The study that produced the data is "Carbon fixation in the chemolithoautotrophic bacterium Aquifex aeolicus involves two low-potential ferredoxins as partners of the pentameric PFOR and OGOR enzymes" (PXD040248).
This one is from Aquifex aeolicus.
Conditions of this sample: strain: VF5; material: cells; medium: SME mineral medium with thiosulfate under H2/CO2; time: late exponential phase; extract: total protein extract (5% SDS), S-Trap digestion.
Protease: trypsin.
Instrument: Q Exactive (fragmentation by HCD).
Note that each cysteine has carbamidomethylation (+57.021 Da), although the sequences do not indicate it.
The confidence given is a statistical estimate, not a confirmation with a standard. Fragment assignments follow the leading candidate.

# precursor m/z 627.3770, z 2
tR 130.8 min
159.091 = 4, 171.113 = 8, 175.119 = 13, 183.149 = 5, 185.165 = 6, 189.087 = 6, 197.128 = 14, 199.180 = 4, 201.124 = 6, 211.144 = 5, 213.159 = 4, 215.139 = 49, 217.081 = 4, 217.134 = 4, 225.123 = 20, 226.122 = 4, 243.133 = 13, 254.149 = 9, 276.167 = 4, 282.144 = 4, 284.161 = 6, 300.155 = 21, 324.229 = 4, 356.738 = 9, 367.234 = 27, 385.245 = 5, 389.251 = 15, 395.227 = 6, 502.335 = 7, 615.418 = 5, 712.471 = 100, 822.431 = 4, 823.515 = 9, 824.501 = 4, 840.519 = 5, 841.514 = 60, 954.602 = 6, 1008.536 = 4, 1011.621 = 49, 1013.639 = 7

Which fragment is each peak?
175.119 is y1, 276.167 is y2, 389.251 is y3, 502.335 is y4, 615.418 is y5, 712.471 is y6, 356.738 is y6²⁺, 841.514 is y7, 954.602 is y8, 1011.621 is y9, 243.133 is b2, 300.155 is b3, 225.123 is b2-H2O, 282.144 is b3-H2O, 395.227 is b4-H2O, 215.139 is a2, 171.113 is internal-LG, 183.149 is internal-PL-CO, 211.144 is internal-PL, 324.229 is internal-PLI

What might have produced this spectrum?
ELGIEPLILTR 99%

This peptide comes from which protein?
L-aspartate oxidase (nadB, O66973), residues 37 to 47.

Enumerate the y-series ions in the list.
y1, y2, y3, y4, y5, y6, y7, y8 and y9.

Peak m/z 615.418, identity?
m/z 615.418: y5, the last 5 residues (LILTR), charge 1+.

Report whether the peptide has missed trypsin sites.
It has none.